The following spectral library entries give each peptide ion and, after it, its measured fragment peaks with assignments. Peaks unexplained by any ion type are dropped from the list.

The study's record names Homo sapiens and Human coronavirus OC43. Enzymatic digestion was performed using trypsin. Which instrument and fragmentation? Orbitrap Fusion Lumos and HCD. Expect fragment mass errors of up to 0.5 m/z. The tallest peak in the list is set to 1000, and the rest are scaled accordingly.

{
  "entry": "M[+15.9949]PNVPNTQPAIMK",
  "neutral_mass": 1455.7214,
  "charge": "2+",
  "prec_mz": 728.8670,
  "mz": [129.1, 147.0, 245.2, 278.2, 341.1, 359.2, 430.3, 440.0, 441.2, 458.2, 500.4, 559.2, 560.1, 655.3, 670.3, 720.3, 898.4, 902.4, 999.7, 1098.5, 1212.6, 1282.7],
  "rel_int": [68, 86, 147, 163, 54, 77, 248, 52, 89, 174, 103, 256, 71, 45, 60, 835, 46, 45, 1000, 76, 46, 67],
  "label": ["y1-H2O", "y1", "b2", "y2", "b3-H2O", "b3", "a4", "b4-H2O", "b4-NH3", "b4", "y9++", "y5", "y5 isotope", "y12++", "y6-NH3", "precursor-H2O++", "b8", "y8", "y9", "y10", "y11", "a12"]
}
Estimated confidence: 99%

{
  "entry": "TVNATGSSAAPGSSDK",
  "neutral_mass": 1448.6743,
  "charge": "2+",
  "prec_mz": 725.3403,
  "mz": [173.1, 201.2, 315.3, 331.0, 349.3, 386.2, 487.1, 493.3, 572.3, 590.3, 591.3, 614.0, 661.2, 716.1, 732.2, 819.2, 820.4, 906.2, 963.3, 964.2, 1064.4, 1065.2, 1135.5, 1249.6, 1250.6],
  "rel_int": [772, 349, 376, 92, 78, 138, 82, 101, 111, 1000, 232, 80, 515, 98, 222, 308, 94, 157, 598, 257, 454, 124, 170, 345, 118],
  "label": ["a2", "b2", "b3", "y3-H2O", "y3", "b4", "b5", "y5", "y6-H2O", "y6", "y6 isotope", "b7-NH3", "y7", "precursor-H2O++", "y8", "y9", "y9 isotope", "y10", "y11", "y11 isotope", "y12", "y12 isotope", "y13", "y14", "y14 isotope"]
}
Estimated confidence: 99%